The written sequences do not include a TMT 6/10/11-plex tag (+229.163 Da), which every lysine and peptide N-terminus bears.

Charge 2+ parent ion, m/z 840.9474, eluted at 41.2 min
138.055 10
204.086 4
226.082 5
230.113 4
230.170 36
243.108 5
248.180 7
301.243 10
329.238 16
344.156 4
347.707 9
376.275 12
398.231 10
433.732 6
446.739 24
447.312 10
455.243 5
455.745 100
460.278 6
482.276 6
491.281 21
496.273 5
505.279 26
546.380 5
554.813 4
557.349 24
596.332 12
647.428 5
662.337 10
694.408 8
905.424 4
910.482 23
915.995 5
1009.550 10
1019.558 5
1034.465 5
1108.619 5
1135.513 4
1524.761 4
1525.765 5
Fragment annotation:
230.170 → cleaved tag
301.243 → a1
329.238 → b1
376.275 → y1
447.312 → y2
460.278 → b2
546.380 → y3
647.428 → y4
662.337 → b4
905.424 → b6
1019.558 → y7
1034.465 → b7
1135.513 → b8
Interpretation: VMSDNEETVAK (99%)
Mods: only the fixed ones | Theoretical neutral mass: 1679.8806 Da | Explained intensity: 27% | Backbone bonds with an ion: 8 of 10 | Measured neutral mass: 1679.880 Da

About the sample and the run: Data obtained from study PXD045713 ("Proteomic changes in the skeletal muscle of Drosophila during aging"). Species: Drosophila melanogaster. Sample details: run type: fraction series; strain: w1118; material: thorax (skeletal muscle), male; mixed conditions: age 1 week and 8 weeks; fraction: 7. Digestion enzyme: trypsin. Precursors were fragmented using HCD; instrument: Orbitrap Fusion.